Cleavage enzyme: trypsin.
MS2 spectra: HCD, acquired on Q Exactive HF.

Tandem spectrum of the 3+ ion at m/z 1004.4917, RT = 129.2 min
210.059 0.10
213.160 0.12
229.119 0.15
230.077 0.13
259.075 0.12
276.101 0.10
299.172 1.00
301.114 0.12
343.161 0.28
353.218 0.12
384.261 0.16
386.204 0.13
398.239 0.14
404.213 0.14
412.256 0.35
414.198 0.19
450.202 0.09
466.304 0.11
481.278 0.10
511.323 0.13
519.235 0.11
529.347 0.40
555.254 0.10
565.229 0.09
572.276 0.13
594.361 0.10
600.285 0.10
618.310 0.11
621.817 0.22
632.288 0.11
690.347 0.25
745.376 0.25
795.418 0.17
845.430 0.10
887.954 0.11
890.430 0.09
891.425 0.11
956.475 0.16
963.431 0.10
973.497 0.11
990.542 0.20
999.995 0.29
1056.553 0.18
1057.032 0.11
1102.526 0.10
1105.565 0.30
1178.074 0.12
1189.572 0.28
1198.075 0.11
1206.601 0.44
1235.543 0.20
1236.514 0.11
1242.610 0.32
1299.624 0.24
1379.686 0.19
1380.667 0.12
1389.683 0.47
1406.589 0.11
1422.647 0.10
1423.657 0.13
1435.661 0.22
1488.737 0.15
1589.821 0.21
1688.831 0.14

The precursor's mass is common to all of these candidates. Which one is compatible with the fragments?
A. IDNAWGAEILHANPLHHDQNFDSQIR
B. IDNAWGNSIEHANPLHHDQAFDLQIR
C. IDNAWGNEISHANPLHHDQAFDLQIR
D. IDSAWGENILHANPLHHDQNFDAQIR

C.

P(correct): 0.99
Ions assigned: 229.119 [b2] | 230.077 [DN internal] | 301.114 [DNA internal] | 343.161 [b3] | 386.204 [a4] | 414.198 [b4] | 529.347 [y4] | 600.285 [b5] | 621.817 [y10 2+] | 690.347 [y11 2+] | 795.418 [y13 2+] | 887.954 [y15 2+] | 956.475 [y16 2+] | 973.497 [y8-NH3] | 990.542 [y8] | 999.995 [y17 2+] | 1056.553 [y18 2+] | 1105.565 [y9] | 1178.074 [y20 2+] | 1198.075 [y21-NH3 2+] | 1206.601 [y21 2+] | 1242.610 [y10] | 1299.624 [y22 2+] | 1379.686 [y11] | 1422.647 [b13] | 1423.657 [b13 M+1] | 1589.821 [y13]